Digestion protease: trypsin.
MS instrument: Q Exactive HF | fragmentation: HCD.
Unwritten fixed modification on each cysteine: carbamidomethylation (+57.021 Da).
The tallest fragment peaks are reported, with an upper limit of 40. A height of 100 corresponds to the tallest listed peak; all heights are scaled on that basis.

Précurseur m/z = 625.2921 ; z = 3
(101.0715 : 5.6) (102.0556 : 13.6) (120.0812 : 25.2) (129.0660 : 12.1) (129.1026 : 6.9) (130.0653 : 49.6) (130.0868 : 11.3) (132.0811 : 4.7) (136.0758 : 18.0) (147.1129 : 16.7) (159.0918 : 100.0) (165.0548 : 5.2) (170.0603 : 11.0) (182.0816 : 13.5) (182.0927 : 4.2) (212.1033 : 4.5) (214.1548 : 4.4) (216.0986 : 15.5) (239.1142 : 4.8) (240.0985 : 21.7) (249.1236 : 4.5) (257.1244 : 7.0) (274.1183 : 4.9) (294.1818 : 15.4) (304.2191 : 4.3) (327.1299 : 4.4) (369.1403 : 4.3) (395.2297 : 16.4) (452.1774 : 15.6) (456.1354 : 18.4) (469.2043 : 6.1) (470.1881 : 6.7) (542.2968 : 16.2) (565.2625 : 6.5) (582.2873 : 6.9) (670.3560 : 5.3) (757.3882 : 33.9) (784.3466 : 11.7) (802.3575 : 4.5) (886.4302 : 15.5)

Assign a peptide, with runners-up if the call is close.
QQETLSDWESQFTFK [almost certain]

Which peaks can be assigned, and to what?
101.0715: a1
102.0556: E immonium
120.0812: F immonium
129.1026: y1-H2O
130.0868: y1-NH3
147.1129: y1
159.0918: W immonium
216.0986: internal SQ
239.1142: b2-H2O
240.0985: b2-NH3
249.1236: internal FT
257.1244: b2
294.1818: y2
369.1403: b3-NH3
395.2297: y3
469.2043: b4-H2O
470.1881: b4-NH3
542.2968: y4
582.2873: b5-H2O
670.3560: y5
757.3882: y6
784.3466: b7-H2O
802.3575: b7
886.4302: y7

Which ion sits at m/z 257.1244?
The m/z 257.1244 peak is b2, meaning the first 2 residues (QQ), charge 1+.

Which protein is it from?
Membrane-associated progesterone receptor component 1 (PGRMC1, O00264), residues 149 to 163.

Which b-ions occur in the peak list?
b2 and b7.